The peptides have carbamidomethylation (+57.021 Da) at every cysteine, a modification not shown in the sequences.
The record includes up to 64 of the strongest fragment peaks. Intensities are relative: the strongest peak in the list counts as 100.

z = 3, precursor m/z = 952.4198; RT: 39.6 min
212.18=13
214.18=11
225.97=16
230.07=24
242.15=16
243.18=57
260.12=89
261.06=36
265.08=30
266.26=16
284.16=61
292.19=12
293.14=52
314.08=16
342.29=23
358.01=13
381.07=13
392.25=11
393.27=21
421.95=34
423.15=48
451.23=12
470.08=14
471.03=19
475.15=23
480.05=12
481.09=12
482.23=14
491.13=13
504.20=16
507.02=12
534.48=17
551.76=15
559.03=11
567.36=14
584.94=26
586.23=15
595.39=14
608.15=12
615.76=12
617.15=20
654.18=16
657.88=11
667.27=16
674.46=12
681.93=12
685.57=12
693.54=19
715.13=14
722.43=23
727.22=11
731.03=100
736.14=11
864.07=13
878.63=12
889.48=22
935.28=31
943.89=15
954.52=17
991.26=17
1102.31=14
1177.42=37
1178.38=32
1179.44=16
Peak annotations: 731.03 (y11^2), 260.12 (b2), 284.16 (y2), 293.14 (y4^2), 423.15 (b3), 991.26 (y7)
Interpretation: MQYEVTQNNGTEPPFQNEYWDHK
Assignment confidence: 0.90
Modifications: none
Formula: C126H175N33O42S
Calculated monoisotopic mass: 2854.2293 Da
Precursor mass error: +2.9 ppm
Intensity explained: 26%
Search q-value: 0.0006
From protein: Peptide methionine sulfoxide reductase MsrB (msrB, P54155)
Neutral mass: 2854.238 Da
Order not fixed by the main ion series: M1-Q2, E4-E12, P13-Q16, N17-Y19, W20-D21, H22-K23

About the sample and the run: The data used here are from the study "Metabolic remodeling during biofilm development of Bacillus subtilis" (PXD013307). Species: Bacillus subtilis subsp. subtilis NCIB 3610 = ATCC 6051 = DSM 10. The peptides come from proteins digested with trypsin. Fragmentation: HCD. Fragment tolerance: 0.5 m/z.